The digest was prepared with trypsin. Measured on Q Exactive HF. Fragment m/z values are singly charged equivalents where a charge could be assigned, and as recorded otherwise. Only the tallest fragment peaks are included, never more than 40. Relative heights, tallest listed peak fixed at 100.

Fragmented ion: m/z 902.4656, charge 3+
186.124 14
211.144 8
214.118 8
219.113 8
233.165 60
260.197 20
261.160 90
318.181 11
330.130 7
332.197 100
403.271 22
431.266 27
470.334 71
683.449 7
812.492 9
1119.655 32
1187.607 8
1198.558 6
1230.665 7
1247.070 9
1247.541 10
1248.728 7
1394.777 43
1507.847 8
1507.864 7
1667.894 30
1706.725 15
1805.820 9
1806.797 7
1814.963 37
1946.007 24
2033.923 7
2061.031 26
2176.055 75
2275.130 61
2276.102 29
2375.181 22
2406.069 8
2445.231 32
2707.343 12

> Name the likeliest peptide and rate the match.
LFAVVDDMFC(cam)IFQGHIENVPILK
Est. probability: 99%
Close rivals: none

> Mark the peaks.
- int. NV-28, 186.12
- int. PI, 211.14
- int. NV, 214.12
- int. FA, 219.11
- a2, 233.17
- y2, 260.20
- b2, 261.16
- int. FAV, 318.18
- int. VDD, 330.13
- b3, 332.20
- a4, 403.27
- b4, 431.27
- y4, 470.33
- y6, 683.45
- y7, 812.49
- y10, 1119.66
- y20(2+), 1187.61
- y12, 1394.78
- y13, 1507.86
- y14, 1667.89
- y15, 1814.96
- y16, 1946.01
- y17, 2061.03
- y18, 2176.06
- y19, 2275.13
- y21, 2445.23